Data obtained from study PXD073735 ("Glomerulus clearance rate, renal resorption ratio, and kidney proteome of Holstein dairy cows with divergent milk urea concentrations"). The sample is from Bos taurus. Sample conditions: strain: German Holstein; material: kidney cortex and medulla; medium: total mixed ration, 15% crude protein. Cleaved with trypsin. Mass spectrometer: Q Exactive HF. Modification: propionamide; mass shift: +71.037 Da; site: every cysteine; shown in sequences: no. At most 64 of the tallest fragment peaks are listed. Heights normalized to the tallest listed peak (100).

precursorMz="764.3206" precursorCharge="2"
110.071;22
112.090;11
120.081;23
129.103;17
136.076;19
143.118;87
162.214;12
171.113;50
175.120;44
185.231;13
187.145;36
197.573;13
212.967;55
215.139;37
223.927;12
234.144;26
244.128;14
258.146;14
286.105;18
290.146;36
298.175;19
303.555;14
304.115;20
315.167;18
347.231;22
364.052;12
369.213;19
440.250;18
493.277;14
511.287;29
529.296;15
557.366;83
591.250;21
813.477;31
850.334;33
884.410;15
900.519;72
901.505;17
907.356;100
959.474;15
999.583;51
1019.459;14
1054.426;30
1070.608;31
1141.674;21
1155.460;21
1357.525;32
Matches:
* AVSDTFGSGDWDDR, probability 99%
Modifications: none
Molecular formula: C64H90N18O26
Calculated monoisotopic mass: 1526.6274 Da
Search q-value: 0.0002
Observed mass: 1526.627 Da
Assignments: 907.36: y8; 143.12: a2; 171.11: b2; 175.12: y1; 290.15: y2; 850.33: y7; 1357.53: y12; 1054.43: y9; 120.08: immonium F; 591.25: y4; 1155.46: y10; 304.12: internal SDT; 286.11: internal SDT-H2O; 258.15: b3
Likely interfering peptide: TLTAAAVSGAQPILSK (2+), giving 215.14: b2; 234.14: y2; 347.23: y3; 529.30: b6; 557.37: y5; 900.52: y9; 999.58: y10